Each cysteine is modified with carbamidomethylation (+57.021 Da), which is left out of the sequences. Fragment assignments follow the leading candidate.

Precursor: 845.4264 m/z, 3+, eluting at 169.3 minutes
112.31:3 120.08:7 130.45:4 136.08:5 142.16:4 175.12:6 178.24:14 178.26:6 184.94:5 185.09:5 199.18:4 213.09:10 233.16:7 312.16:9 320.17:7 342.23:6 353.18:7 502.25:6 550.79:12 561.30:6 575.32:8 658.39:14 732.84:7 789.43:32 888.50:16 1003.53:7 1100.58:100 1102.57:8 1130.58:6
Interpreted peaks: 1100.58: y10, 789.43: y7, 888.50: y8, 658.39: y6, 550.79: y10(2+), 213.09: internal-PD, 312.16: internal-PDV, 575.32: b5, 1003.53: y9, 120.08: imm F, 233.16: a2, 175.12: y1, 185.09: internal-PD-CO
Top candidate: IFSQVVGDVDTCLPDVMAELGIR
How sure: probable, 90%
Monoisotopic mass: 2533.2556 Da
Precursor mass error: +0.7 ppm
Explained intensity: 70%
Bonds covered: 7 of 22
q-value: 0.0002
Measured neutral mass: 2533.257 Da

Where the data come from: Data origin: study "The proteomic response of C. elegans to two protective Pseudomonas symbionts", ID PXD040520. Species: Caenorhabditis elegans. Experimental condition: material: whole body; genotype: wild type; treatment: Pseudomonas lurida MYb11; time: 12 h post L4 (young adult); medium: peptone-free medium plates. Protein digestion was performed with trypsin. Fragment spectra were generated by HCD and measured on Orbitrap Fusion Lumos.